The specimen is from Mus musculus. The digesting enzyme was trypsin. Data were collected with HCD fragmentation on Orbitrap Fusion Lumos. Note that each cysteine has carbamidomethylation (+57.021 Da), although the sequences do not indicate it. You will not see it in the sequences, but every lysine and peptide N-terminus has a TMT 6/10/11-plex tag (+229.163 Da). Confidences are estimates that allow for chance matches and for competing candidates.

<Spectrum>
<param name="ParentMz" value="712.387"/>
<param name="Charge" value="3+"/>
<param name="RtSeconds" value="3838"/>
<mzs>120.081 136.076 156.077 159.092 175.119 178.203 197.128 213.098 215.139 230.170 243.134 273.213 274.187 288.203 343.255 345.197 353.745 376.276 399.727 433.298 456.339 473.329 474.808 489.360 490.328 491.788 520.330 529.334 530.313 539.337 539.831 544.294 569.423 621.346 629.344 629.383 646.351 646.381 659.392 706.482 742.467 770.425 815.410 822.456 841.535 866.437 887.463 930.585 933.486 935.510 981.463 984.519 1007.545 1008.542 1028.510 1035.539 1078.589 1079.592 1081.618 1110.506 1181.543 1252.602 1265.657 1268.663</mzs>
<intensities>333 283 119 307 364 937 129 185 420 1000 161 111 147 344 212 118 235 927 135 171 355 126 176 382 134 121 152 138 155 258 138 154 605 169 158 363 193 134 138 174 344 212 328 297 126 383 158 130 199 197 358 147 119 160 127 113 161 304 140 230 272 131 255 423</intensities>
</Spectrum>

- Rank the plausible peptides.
  GSGVVIVM[+15.9949]DVYSYSGK
Est. probability: 99%
Close rivals: none close

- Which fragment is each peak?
  y1 376.276, y2 433.298, y3 520.330, y5 770.425, y6 933.486, b4 530.313, b5 629.383, b6 742.467, b7 841.535, imm. Y 136.076, intact tag 230.170